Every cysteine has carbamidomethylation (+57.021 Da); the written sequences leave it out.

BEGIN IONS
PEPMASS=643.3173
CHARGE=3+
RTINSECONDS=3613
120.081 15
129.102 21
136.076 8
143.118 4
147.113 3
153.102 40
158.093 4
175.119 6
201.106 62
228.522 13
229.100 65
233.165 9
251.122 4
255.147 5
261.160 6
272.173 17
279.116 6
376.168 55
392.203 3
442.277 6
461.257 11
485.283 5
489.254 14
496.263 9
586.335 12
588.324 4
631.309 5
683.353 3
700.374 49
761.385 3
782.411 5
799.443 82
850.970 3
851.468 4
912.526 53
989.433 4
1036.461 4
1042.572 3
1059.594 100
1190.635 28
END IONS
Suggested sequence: RGAPNPWLFEEPEETR
ID confidence: 90%
Alternatives: n/a
Chemical formula: C86H126N24O27
Theoretical neutral mass: 1926.9224 Da
Precursor error: +4.0 ppm
Bond coverage: 4 of 15
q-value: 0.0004
Protein: Syntaxin-8 (STX8, Q9UNK0)
Fragment assignments: 120.081 Imm-F; 158.093 y1-NH3; 175.119 y1; 496.263 b5; 631.309 y5; 761.385 b7-H2O; 1036.461 y8

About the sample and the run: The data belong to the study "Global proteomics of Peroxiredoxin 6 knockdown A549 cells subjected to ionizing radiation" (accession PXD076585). Sample from Homo sapiens. Recorded for this sample: strain: A549; material: cells. Proteins were digested with trypsin. Instrument = Orbitrap Exploris 480; fragmentation = HCD.